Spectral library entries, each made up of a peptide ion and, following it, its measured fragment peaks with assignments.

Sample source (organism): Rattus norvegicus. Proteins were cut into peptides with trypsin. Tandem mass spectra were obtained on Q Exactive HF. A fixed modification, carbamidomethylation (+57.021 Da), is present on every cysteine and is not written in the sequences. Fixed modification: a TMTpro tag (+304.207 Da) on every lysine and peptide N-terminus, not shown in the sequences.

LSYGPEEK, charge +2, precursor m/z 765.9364
110.07   15
179.17   13
230.17   72
232.18   22
233.18   48
305.21   97 "intact tag"
323.23   27
388.29   23
390.30   79 "a1"
404.28   14
418.30   178 "b1"
451.32   119 "y1"
475.32   10
477.34   13 "a2"
487.32   14 "b2-H2O"
505.33   119 "b2"
580.36   65 "y2"
640.40   48 "a3"
646.32   11
649.33   11
650.38   30 "b3-H2O"
668.39   89 "b3"
703.34   18
707.35   21
709.41   12 "y3"
725.42   110 "b4"
806.46   158 "y4"
809.37   10
863.48   229 "y5"
866.41   13
869.42   18
923.51   16 "a6"
951.51   55 "b6"
952.44   11
953.44   24
956.45   13
957.45   23
1026.54   102 "y6"
1052.56   17 "a7"
1068.53   17
1080.55   83 "b7"
1095.56   16 "y7-H2O"
1098.56   26
1113.58   212 "y7"
1137.55   19
1144.58   22
1226.66   52
1298.69   43
1301.70   50
1305.73   26
1309.75   31
1340.71   11
1343.72   12
1352.71   62
1355.72   79
1369.73   489
1373.74   792
1398.73   37
1466.87   55
1512.86   39
1530.87   1000 "p"
Confidence in the match: 0.99

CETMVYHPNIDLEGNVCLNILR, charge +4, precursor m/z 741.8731
110.07   148 "immonium H"
175.12   142 "y1"
226.12   74
230.17   82
258.09   105
305.21   84 "intact tag"
315.11   493
323.22   102
337.19   78
348.26   109
383.17   94
397.21   118
400.20   242 "int VYH"
411.17   85
428.20   225
451.32   1000
515.33   220 "y4"
557.24   232
562.35   496
564.40   572
574.27   80
621.43   157
628.42   349 "y5"
635.44   823
659.41   183
685.30   133
706.41   111
736.45   105
756.46   109
788.45   803 "y6"
798.50   743
827.50   240
848.36   99
887.51   157 "y7"
891.47   104
898.54   157
909.54   180
919.40   108
926.56   419
932.57   241
1037.60   89
1046.62   82
1055.61   509
1058.58   103 "y9"
1088.51   130 "b6"
1168.69   79
1197.57   94 "a7"
1225.57   192 "b7"
1225.71   125
1322.66   90
1322.77   207
1325.67   109
1436.66   111 "b9"
1464.78   308
1521.75   79 "a10"
1549.75   107 "b10"
1646.75   126 "b11-H2O"
1664.77   672 "b11"
1749.86   91 "a12"
1777.86   233 "b12"
1824.04   254
1906.90   189 "b13"
1963.92   195 "b14"
2077.96   310 "b15"
Confidence in the match: 0.99

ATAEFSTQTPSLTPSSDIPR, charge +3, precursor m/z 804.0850
120.08   353 "immonium F"
157.10   32 "int PS-CO"
167.08   52 "int PS-H2O"
171.08   31 "int ST-H2O"
175.12   36 "y1"
185.09   71 "int PS"
189.09   22 "int ST"
212.10   40 "int TQ-H2O"
213.09   40
217.10   28
230.11   84 "int TQ"
255.14   36 "y2-NH3"
268.13   22
272.17   115 "y2"
280.17   43 "int PSL-H2O"
281.12   20
298.18   31 "int PSL"
300.13   20
331.16   23 "int TQT"
376.25   64 "b1"
381.21   35
385.26   158 "y3"
387.15   40 "int PSSD"
399.22   46 "int TPSL"
477.30   68 "b2"
497.27   25
500.24   25 "int PSSDI"
530.32   34 "b3-H2O"
548.34   154 "b3"
587.31   23 "y5"
649.38   36 "a4"
674.35   43 "y6"
677.38   756 "b4"
744.49   30
771.40   625 "y7"
796.45   57 "a5"
824.45   379 "b5"
828.42   46
872.45   252 "y8"
883.49   25 "a6"
893.47   181 "b6-H2O"
911.48   233 "b6"
976.50   49
985.53   122 "y9"
994.52   157 "b7-H2O"
1012.53   101 "b7"
1029.55   26
1054.55   22 "y10-H2O"
1072.56   151 "y10"
1104.56   28
1122.57   43 "b8-H2O"
1125.59   43
1140.58   93 "b8"
1151.60   96 "y11-H2O"
1169.61   1000 "y11"
1197.63   29
1223.62   44 "b9-H2O"
1226.64   41
1241.63   110 "b9"
1252.65   29 "y12-H2O"
1270.66   154 "y12"
1381.70   21 "y13-NH3"
1398.72   26 "y13"
1607.89   56
Confidence in the match: 0.99